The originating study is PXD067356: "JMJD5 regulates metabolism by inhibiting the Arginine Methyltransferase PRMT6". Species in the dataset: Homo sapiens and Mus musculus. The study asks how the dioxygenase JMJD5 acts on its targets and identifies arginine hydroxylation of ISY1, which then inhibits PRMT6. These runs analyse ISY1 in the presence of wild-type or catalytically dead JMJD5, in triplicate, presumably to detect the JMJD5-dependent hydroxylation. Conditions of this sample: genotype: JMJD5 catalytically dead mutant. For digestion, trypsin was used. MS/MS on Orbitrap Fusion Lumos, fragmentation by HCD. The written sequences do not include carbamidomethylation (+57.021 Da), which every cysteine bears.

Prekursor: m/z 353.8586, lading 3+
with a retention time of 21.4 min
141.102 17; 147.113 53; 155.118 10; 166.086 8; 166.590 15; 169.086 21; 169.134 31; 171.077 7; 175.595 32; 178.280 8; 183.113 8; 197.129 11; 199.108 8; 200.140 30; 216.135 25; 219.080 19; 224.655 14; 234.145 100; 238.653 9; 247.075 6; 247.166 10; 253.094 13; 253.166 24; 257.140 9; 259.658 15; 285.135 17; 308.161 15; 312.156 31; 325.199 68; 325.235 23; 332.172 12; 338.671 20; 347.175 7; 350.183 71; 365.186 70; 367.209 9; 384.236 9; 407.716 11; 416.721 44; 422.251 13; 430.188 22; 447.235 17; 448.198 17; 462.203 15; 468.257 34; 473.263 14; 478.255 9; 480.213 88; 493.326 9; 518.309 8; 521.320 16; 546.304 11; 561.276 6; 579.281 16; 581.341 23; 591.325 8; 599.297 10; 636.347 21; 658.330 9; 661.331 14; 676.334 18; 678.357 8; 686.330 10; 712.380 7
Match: NIRPVDMSK - 0.50; alternatively NLRPVDMSK - 0.50
Measured neutral mass: 1058.554 Da
Peaks accounted for (top candidate): 234.15 = y2, 480.21 = y4, 365.19 = y3, 147.11 = y1, 416.72 = y7^2, 468.26 = internal RPVD, 312.16 = internal PVD, 169.13 = internal PV-CO, 200.14 = a2, 216.14 = y2-H2O, 338.67 = y6^2, 219.08 = internal MS, 676.33 = y6, 579.28 = y5, 462.20 = y4-H2O, 473.26 = y8^2, 197.13 = internal PV, 407.72 = y7-H2O^2, 367.21 = b3-NH3, 658.33 = y6-H2O, 384.24 = b3, 678.36 = b6-NH3, 347.18 = y3-H2O, 561.28 = y5-H2O, 247.08 = internal DM